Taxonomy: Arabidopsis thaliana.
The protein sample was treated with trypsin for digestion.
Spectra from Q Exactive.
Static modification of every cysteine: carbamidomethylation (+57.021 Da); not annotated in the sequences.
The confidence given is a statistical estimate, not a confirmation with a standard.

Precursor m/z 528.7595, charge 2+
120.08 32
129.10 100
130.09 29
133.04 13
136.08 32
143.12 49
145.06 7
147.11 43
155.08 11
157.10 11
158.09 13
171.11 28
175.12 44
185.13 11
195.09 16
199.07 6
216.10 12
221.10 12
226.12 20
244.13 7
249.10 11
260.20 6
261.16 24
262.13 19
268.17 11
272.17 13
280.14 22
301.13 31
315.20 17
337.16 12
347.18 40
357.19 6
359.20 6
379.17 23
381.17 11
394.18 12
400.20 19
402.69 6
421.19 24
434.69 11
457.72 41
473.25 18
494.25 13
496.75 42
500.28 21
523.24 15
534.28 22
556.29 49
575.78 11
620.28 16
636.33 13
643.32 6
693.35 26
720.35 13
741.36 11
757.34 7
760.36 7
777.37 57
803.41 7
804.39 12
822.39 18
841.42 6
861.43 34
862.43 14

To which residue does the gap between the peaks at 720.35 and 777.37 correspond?
Gap 57.02: glycine (G), residue mass 57.02.

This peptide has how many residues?
Number of residues: 9.

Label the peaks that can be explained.
ion	m/z
y1-H2O	129.10
y6	777.37
y1	147.11
y7^2	457.72
y1-NH3	130.09
y3	421.19
y2	261.16
y4	534.28
b3	280.14
b3-H2O	262.13
b5	523.24
b6	636.33
y5	720.35
internal HGWL	494.25
Imm-C(cam)	133.04
b4	337.16
internal HGW	381.17
y2-NH3	244.13

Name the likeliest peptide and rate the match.
AAHGWLCNK, high

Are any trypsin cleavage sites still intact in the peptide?
None present.

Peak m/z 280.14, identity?
m/z 280.14 = b3; the first 3 residues (AAH), charge 1+.

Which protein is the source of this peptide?
Xylulose kinase 2 (XK2, Q949W8), residues 492 to 500 (shared; other genes: 2).